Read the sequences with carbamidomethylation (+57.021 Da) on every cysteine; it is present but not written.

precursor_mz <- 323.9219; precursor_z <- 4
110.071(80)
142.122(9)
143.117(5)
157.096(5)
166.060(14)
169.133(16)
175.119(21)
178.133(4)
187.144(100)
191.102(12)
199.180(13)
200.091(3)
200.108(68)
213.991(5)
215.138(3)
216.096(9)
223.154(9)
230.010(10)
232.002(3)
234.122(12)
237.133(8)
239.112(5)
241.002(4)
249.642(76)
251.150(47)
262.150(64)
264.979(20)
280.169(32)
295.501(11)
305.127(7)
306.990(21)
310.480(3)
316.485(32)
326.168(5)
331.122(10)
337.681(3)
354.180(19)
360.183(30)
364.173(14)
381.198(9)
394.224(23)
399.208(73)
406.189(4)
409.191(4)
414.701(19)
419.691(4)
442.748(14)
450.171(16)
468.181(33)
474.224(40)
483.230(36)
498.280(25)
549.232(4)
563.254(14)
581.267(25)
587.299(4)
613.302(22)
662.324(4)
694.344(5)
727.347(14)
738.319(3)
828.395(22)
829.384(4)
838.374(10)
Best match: TILHTNDVHSR
Confidence: 0.99
PTMs: none
Monoisotopic mass: 1291.6633 Da
Mass error: -3.7 ppm
Matched intensity: 69%
From protein: 5'-nucleotidase (NT5E, P21589)
Taxon: Homo sapiens
Annotated peaks: a2 (187.144); H immonium (110.071); y4 2+ (249.642); y3 (399.208); y3 2+ (200.108); y2 (262.150); internal LH (251.150); y8-H2O 2+ (474.224); y8 2+ (483.230); internal HTND (468.181); y9 3+ (360.183); y4 (498.280); y5 (613.302); y7 (828.395); y1 (175.119); y7 2+ (414.701); y6 (727.347); y6 2+ (364.173); y3-H2O 2+ (191.102); internal TND (331.122); internal LH-CO (223.154); y3-H2O (381.198); internal TN (216.096); internal VH (237.133); internal HT (239.112); y7-NH3 2+ (406.189); b2 (215.138)

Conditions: Sample species: Homo sapiens. Fragmentation was carried out by HCD.